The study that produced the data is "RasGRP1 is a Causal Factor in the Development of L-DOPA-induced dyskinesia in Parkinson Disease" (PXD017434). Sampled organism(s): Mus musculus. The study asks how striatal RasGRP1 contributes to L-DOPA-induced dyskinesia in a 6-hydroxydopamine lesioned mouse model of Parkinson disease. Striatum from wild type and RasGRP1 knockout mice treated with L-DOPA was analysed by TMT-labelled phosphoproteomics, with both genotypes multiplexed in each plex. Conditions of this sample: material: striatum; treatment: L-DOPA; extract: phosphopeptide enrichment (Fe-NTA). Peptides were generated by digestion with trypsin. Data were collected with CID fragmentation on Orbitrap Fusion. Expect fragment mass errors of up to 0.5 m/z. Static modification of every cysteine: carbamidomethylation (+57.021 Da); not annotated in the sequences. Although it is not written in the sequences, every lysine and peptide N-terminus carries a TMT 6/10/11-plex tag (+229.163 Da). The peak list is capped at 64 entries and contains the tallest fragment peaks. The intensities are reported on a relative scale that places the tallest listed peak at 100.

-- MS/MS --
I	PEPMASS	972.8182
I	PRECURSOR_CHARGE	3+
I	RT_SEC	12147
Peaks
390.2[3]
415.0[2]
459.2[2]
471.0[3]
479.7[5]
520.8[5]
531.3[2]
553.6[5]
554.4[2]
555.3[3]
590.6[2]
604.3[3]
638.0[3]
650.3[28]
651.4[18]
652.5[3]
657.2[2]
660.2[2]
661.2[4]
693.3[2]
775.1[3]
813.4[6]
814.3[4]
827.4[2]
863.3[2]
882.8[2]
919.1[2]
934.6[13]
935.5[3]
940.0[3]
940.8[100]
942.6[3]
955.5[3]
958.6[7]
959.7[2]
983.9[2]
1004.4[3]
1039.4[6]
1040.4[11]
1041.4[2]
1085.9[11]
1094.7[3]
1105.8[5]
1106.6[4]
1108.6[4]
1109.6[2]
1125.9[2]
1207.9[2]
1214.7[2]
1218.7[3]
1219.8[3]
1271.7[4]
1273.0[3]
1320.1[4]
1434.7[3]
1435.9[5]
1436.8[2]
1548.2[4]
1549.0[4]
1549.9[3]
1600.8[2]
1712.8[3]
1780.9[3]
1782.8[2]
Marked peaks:
* 390.2 = a2
* 531.3 = b3
* 650.3 = y6
* 813.4 = y7
* 942.6 = y8
* 958.6 = b7
* 959.7 = b7 isotope
* 1039.4 = y9
* 1105.8 = b8
* 1108.6 = y10-H3PO4
* 1109.6 = y10-H3PO4 isotope
* 1218.7 = b9
* 1271.7 = y11-H3PO4
* 1434.7 = b11
* 1600.8 = y14-H3PO4
Proposed peptides:
  STLINSLFLTDLYS[+79.9663]PEYPGPSHR, very high
Modified residues: phosphorylation on S14; Elemental formula: C127[13C]4H200N30[15N]O42P; Error: +0.6 ppm; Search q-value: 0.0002; Organism: Mus musculus; Observed mass: 2915.433 Da